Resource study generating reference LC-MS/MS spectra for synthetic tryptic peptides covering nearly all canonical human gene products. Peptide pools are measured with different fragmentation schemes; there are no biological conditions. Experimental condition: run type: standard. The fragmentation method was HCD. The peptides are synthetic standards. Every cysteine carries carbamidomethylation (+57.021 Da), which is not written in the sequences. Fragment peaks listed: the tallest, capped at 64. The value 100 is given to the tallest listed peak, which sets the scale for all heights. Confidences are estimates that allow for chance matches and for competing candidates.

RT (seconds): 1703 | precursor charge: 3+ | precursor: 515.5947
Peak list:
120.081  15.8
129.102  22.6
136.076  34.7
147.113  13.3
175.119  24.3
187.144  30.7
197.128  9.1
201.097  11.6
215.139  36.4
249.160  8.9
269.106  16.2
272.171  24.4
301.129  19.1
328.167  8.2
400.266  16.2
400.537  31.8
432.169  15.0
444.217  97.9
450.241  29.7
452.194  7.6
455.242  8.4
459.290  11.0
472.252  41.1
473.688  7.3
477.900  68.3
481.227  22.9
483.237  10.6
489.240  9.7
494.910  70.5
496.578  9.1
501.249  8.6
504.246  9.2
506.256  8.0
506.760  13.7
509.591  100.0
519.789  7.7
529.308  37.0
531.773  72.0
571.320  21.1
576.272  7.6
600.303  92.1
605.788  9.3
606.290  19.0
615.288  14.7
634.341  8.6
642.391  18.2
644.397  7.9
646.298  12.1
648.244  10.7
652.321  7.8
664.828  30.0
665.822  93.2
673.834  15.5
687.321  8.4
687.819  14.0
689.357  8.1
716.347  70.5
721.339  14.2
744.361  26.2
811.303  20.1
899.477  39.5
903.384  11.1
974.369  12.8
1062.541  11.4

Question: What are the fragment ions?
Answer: 175.119 [y1 +R]; 272.171 [y2 +P]; 400.266 [y3 +K]; 529.308 [y4 +E]; 642.391 [y5 +L]; 899.477 [y7 +PC]; 450.241 [y7 2+]; 1062.541 [y8 +Y]; 531.773 [y8 2+]; 600.303 [y9 2+ +H]; 400.537 [y9 3+]; 665.822 [y10 2+ +M]; 444.217 [y10 3+]; 716.347 [y11 2+ +T]; 477.900 [y11 3+]; 215.139 [b2 +LT]; 483.237 [b4 +MH]; 646.298 [b5 +Y]; 903.384 [b7 +PC]; 452.194 [b7 2+]; 197.128 [b2-H2O]; 328.167 [b3-H2O]; 187.144 [a2]; 455.242 [a4]; 509.591 [parent-H2O 3+]; 269.106 [int(MH)]; 301.129 [int(HY)]; 432.169 [int(MHY)]; 136.076 [immonium Y]

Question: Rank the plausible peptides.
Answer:
1. LTMHYPCLEKPR	confident